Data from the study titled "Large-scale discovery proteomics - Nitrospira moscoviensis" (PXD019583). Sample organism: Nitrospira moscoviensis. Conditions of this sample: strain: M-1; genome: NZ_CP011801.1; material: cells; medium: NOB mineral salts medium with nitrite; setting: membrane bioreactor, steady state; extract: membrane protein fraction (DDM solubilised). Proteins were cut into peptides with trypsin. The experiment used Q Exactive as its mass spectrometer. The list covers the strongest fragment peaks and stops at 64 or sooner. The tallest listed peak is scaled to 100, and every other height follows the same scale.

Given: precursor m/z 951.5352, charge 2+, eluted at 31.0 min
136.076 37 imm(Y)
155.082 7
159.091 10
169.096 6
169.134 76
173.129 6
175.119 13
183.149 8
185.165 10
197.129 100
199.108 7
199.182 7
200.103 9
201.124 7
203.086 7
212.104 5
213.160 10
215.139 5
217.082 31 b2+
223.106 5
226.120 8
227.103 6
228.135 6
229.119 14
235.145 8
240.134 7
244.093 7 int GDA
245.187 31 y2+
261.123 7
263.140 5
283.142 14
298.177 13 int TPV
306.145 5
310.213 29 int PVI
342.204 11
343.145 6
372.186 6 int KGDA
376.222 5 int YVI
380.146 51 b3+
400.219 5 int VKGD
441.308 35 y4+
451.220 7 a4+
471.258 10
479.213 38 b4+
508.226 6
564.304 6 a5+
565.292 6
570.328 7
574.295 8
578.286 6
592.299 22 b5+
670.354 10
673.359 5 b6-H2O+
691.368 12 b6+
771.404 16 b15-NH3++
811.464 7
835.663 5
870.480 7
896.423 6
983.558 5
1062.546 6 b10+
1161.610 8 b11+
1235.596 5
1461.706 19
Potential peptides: {"SEYVIVKGDAVQATPVIL": 0.99}
Mods: none
Molecular formula: C87H144N20O27
Error: +2.6 ppm
Share of listed intensity explained: 42%
Bonds covered: 9 of 17
Organism: Nitrospira moscoviensis
Measured neutral mass: 1901.056 Da
Order taken from the database: S1-E2, K7-A10, Q12-T14, P15-V16